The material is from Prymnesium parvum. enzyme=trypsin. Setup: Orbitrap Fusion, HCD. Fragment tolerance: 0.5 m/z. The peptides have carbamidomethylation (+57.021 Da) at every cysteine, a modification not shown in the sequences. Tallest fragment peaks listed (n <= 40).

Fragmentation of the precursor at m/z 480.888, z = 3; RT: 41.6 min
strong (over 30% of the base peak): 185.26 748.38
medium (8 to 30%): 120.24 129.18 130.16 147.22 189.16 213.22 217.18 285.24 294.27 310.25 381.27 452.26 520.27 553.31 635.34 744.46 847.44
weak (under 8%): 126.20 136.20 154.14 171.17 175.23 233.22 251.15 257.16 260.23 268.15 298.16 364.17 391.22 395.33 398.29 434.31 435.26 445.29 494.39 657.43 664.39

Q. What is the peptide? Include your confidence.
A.
#1 LFHCSNETGTFK (99%)

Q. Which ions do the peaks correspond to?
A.
  147.22 y1+
  294.27 y2+
  395.33 y3+
  452.26 y4+
  553.31 y5+
  398.29 b3+
  129.18 y1-H2O+
  434.31 y4-H2O+
  381.27 b3-NH3+
  233.22 a2+
  120.24 F immonium

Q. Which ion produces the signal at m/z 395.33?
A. Ion: y3+. m/z: 395.33. Corresponds to the last 3 residues (TFK), charge 1+.

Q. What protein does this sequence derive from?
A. HP domain-containing protein (AB1Y20_017897, A0AB34JQ23), residues 635 to 646.

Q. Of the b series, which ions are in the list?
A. b3.

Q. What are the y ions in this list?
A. y1, y2, y3, y4 and y5.